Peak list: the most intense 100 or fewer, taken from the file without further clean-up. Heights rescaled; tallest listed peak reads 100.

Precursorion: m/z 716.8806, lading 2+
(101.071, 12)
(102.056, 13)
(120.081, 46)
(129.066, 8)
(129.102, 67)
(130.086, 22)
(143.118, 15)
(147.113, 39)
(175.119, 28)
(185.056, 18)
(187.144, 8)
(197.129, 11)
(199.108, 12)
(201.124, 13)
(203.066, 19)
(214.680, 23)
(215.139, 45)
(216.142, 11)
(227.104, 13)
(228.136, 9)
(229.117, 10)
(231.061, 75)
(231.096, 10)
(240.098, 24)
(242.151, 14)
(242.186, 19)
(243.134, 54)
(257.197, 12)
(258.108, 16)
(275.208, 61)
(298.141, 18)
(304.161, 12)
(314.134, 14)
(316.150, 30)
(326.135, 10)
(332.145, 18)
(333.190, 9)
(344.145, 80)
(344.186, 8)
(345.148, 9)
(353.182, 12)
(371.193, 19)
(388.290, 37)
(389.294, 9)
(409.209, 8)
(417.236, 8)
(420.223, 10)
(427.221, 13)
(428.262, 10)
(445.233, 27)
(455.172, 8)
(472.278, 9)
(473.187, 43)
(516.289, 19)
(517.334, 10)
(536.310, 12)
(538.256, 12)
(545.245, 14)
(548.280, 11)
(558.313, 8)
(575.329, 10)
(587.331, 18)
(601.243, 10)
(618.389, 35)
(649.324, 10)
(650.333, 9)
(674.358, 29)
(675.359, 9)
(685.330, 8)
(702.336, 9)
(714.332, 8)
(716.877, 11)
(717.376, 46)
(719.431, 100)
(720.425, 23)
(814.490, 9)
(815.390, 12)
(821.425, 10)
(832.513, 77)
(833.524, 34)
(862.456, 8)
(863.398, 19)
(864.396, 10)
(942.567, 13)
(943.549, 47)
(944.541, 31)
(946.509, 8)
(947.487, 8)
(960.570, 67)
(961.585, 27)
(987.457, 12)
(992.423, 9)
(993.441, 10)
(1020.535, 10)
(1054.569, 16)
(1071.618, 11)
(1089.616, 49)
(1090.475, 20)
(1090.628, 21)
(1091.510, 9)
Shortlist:
1. DDLEQLTTEIKK (0.99)
Chemical formula: C61H105N15O24; Precursor error: +0.7 ppm; Order not shown by the fragments: none
Fragment ions: y1+ 147.113, y2+ 275.208, y3+ 388.290, y4+ 517.334, y6+ 719.431, y7+ 832.513, y8+ 960.570, y9+ 1089.616, b2+ 231.061, b3+ 344.145, b4+ 473.187, b5+ 601.243, b6+ 714.332, y1-H2O+ 129.102, y1-NH3+ 130.086, y2-H2O+ 257.197, y8-H2O+ 942.567, y8-NH3+ 943.549, y8-NH3++ 472.278, y9-H2O++ 536.310, b3-H2O+ 326.135, b4-H2O+ 455.172, a2+ 203.066, a3+ 316.150, precursor++ 716.877, internal DL-CO 201.124, internal DL 229.117, internal TE 231.096, internal EQ-H2O 240.098, internal QL 242.151, internal IK 242.186, internal LE 243.134, internal EQ 258.108, internal TTE-H2O 314.134, internal TTE 332.145, internal LEQ-H2O 353.182, internal LEQ 371.193, internal LTTE 445.233, Q immonium 101.071, E immonium 102.056, b3+ isotope 345.148, y3+ isotope 389.294, y9+ isotope 1090.628
Likely also present: LTGFHETSNINDFSAGVANR [z=3] - y1+ 175.119, b2+ 215.139, y5+ 516.289, y7+ 674.358, b6+ 685.330, y8+ 821.425, b9+ 987.457

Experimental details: Organisms in this study: Bos taurus and Mus musculus. Experimental condition: material: retina serial section; section number: 6. The digesting enzyme was trypsin. Instrument: Q Exactive HF; fragmentation: HCD.